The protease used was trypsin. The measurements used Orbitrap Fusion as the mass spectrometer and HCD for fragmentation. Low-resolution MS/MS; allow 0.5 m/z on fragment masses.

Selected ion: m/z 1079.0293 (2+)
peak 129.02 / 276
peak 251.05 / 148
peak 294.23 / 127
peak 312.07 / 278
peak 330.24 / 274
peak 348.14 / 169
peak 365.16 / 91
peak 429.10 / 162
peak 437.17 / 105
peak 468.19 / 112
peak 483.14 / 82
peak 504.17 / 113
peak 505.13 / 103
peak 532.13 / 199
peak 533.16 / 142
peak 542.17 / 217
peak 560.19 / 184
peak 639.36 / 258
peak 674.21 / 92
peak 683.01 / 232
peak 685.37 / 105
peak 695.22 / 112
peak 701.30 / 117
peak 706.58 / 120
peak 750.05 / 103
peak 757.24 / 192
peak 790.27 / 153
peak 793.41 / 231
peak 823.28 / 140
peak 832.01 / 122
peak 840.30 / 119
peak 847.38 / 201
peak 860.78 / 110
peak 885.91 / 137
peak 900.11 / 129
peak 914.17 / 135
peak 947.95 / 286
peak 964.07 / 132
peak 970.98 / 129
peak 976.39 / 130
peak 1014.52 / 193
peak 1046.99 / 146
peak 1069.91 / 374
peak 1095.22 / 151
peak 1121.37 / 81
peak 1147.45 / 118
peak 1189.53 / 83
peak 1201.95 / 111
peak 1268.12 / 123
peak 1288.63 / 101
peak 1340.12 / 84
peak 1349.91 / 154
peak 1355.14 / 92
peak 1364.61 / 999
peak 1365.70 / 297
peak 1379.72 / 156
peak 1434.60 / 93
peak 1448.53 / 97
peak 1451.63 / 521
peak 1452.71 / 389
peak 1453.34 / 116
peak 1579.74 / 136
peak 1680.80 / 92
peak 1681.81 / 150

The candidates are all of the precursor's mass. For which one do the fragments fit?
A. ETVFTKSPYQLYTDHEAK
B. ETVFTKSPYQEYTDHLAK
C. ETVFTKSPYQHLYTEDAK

(B)

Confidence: 99%
Peak assignments:
129.02,y_1-H2O
312.07,b_3-H2O
330.24,b_3
468.19,y_4
560.19,b_5-H2O
683.01,y_11++
790.27,y_13++
793.41,b_7
832.01,y_14-H2O++
847.38,y_7
964.07,y_16++
976.39,y_8
1014.52,y_17++
1069.91,prec-H2O++
1364.61,y_11
1365.70,y_11 isotope
1434.60,y_12-NH3
1451.63,y_12
1452.71,y_12 isotope
1579.74,y_13
1680.80,y_14